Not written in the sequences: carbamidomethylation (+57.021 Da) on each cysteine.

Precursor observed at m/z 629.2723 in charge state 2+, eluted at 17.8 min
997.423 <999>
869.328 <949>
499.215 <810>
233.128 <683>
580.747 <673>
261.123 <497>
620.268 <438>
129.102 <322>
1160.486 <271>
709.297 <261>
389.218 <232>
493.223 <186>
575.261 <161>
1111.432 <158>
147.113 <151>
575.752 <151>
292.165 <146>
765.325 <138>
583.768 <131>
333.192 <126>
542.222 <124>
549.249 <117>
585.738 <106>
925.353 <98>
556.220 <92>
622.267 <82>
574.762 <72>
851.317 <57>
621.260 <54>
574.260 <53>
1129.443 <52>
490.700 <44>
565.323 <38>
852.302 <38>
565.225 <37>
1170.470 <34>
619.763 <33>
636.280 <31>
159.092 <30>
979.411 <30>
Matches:
* PYKCSECWK [0.99]
Monoisotopic mass: 1256.5318 Da
Precursor mass error: -1.4 ppm
Intensity explained: 88%
Residues the ladder does not order: none
Ion assignments: {"129.10": "y1-H2O", "147.11": "y1", "159.09": "W immonium", "233.13": "a2", "261.12": "b2", "292.17": "internal YK", "333.19": "y2", "389.22": "b3", "490.70": "y7-NH3^2+", "493.22": "y3", "499.22": "y7^2+", "549.25": "b4", "556.22": "b8^2+", "580.75": "y8^2+", "620.27": "p-H2O^2+", "622.27": "y4", "636.28": "b5", "709.30": "y5", "765.33": "b6", "851.32": "y6-H2O", "852.30": "y6-NH3", "869.33": "y6", "925.35": "b7", "979.41": "y7-H2O", "997.42": "y7", "1111.43": "b8", "1160.49": "y8"}

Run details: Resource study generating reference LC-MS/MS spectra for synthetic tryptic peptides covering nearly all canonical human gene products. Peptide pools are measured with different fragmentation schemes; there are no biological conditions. Sample details: run type: standard. Fragmentation method: HCD. Source: synthetic peptides.